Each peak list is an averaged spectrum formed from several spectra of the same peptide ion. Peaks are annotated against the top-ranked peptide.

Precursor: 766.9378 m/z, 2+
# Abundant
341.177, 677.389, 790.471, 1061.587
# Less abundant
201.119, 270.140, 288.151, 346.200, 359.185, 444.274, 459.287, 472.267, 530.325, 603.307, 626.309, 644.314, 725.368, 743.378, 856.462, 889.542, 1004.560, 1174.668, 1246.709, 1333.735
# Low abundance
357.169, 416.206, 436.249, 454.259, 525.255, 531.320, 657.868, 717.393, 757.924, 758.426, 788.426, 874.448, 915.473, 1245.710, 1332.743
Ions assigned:
b2: 201.12
b3-18: 270.14
b3: 288.15
b4-18: 341.18
y3: 346.20
int. ALGD: 357.17
b4: 359.19
a5: 444.27
b5-18: 454.26
y4: 459.29
b5: 472.27
y5: 530.33
y5 iso1: 531.32
b7-18: 626.31
b7: 644.31
y13-18^2+: 657.87
y6: 677.39
b8-18: 725.37
b8: 743.38
p-18^2+: 757.92
p-17^2+: 758.43
y7: 790.47
b9: 856.46
y8: 889.54
y9: 1004.56
y10: 1061.59
y11: 1174.67
y12: 1245.71
y12 iso1: 1246.71
y13: 1332.74
y13 iso1: 1333.74
Hits: {"SLSALGDVIFALAQK": "firm, 99%"}
Mods: none
Elemental formula: C70H117N17O21
Calculated monoisotopic mass: 1531.8610 Da
Intensity explained: 93%

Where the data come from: This one is from Zea mays. The technique used to fragment the peptides was CID.